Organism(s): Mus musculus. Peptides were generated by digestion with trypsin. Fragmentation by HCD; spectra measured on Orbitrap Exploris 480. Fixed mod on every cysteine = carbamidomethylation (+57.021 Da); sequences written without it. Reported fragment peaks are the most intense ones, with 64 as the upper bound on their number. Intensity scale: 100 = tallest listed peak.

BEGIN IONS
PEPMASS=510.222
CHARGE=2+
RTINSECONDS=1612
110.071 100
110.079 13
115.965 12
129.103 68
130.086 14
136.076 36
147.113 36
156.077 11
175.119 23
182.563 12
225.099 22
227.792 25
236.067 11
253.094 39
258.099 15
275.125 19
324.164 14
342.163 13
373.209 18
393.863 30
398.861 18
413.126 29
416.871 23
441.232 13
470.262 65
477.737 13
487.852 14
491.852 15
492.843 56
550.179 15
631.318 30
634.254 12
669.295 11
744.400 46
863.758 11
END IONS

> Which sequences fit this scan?
1. DHCHPPEK (confidence 98%)

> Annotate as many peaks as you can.
110.071: imm. H, 129.103: y1-H2O, 470.262: y4, 253.094: b2, 147.113: y1, 413.126: b3, 225.099: a2, 373.209: y3, 550.179: b4, 130.086: y1-NH3

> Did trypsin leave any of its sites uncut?
Zero.

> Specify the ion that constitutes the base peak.
Ion: imm. H. m/z: 110.071. Corresponds to the immonium ion of histidine.

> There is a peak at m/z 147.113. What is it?
m/z 147.113 is due to y1, that is, the last residue (K), charge 1+.